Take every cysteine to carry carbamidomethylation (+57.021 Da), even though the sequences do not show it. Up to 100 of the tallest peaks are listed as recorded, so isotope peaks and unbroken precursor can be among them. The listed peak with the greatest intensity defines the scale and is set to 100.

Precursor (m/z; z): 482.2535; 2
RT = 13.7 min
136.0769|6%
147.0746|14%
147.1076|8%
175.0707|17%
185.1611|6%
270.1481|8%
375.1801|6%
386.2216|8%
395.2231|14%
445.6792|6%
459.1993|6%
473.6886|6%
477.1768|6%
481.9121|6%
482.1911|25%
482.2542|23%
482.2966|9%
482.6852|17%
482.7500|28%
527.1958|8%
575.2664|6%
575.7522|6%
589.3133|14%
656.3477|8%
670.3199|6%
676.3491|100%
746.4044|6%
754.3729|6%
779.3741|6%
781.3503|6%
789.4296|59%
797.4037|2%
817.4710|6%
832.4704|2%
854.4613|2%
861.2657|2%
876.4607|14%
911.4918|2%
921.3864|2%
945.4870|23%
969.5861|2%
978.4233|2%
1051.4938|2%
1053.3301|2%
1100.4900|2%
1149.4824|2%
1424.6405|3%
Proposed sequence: SSLSEALEK [0.99]
Explained intensity: 54%; Backbone bonds with an ion: 5 of 8
Fragment ions: a2 (147.0746), b2 (175.0707), b3-18 (270.1481), b4 (375.1801), y7-18^2 (386.2216), y7^2 (395.2231), precursor^2 (482.2542), b6 (575.2664), y5 (589.3133), y6 (676.3491), y7 (789.4296), y8 (876.4607)

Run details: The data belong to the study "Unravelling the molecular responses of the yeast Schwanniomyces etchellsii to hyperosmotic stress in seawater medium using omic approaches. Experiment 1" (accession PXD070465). Recorded for this sample: organism: Schwanniomyces etchellsii; strain: CECT 11406; material: yeast cells. Cleaved with trypsin. MS instrument: TripleTOF 6600+.